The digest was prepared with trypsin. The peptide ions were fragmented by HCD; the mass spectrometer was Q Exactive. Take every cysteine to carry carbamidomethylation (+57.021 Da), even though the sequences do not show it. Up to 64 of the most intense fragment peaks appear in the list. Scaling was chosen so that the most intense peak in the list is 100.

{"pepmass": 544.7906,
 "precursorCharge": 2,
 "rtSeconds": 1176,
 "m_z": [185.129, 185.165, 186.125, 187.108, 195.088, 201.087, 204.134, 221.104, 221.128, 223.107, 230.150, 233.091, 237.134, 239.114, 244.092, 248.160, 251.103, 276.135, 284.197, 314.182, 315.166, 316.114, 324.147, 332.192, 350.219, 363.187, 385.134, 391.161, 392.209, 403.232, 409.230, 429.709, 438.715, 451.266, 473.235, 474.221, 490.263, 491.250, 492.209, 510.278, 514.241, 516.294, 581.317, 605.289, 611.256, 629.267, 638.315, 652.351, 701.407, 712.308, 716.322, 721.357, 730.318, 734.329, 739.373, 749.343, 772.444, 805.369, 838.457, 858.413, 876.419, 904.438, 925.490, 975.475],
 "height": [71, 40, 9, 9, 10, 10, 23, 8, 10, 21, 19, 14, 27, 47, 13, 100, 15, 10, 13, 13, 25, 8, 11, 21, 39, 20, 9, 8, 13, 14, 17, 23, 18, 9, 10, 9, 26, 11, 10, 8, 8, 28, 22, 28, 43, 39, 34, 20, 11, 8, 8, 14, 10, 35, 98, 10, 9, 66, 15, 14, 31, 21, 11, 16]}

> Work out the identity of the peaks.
[(248.160, "y2 +TK"), (363.187, "y3 +D"), (491.250, "y4 +Q"), (638.315, "y5 +F"), (876.419, "y7 +HT"), (438.715, "y7^2"), (350.219, "b3 +IVH"), (451.266, "b4 +T"), (230.150, "y2-H2O"), (473.235, "y4-H2O"), (474.221, "y4-NH3"), (721.357, "y6-H2O"), (858.413, "y7-H2O"), (429.709, "y7-H2O^2"), (185.165, "a2"), (391.161, "int. FQD"), (492.209, "int. TFQD"), (514.241, "int. HTFQ")]

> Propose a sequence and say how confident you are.
- IVHTFQDTK | secure, 99%

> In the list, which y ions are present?
y2, y3, y4, y5 and y7.